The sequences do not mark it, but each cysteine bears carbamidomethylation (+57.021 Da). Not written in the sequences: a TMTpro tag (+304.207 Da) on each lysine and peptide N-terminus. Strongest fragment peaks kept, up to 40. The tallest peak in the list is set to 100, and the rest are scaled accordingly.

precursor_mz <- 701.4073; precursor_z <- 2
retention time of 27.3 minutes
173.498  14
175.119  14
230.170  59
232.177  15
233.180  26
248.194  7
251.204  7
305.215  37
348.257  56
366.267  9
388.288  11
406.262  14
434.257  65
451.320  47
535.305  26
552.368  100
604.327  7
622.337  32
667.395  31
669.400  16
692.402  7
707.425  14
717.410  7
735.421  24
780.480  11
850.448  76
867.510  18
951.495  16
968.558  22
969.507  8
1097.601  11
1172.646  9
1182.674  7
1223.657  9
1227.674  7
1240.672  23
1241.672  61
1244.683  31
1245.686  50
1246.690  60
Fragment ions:
y1: 451.32
y2: 552.37
y3: 667.40
y4: 780.48
y5: 867.51
y6: 968.56
b1: 434.26
b2: 535.31
b3: 622.34
b4: 735.42
b5: 850.45
b6: 951.50
b3-H2O: 604.33
b4-H2O: 717.41
a1: 406.26
a4: 707.43
parent-H2O^2+: 692.40
intact tag: 305.22
Rank 1: ETSLDTK
Match confidence: near certain
Mods: only the fixed ones
Calculated monoisotopic mass: 1400.8008 Da
Matched intensity: 52%
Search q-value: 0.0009
Source protein: Glial fibrillary acidic protein (Gfap, P47819)
Protein positions: 389-395
Organism: Rattus norvegicus
Precursor neutral mass: 1400.800 Da
Residues whose order the peaks leave open: none

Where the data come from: The sample was sourced from Rattus norvegicus. Sample details: material: whole brain. The digesting enzyme was trypsin. Run on Orbitrap Fusion, fragmented with HCD.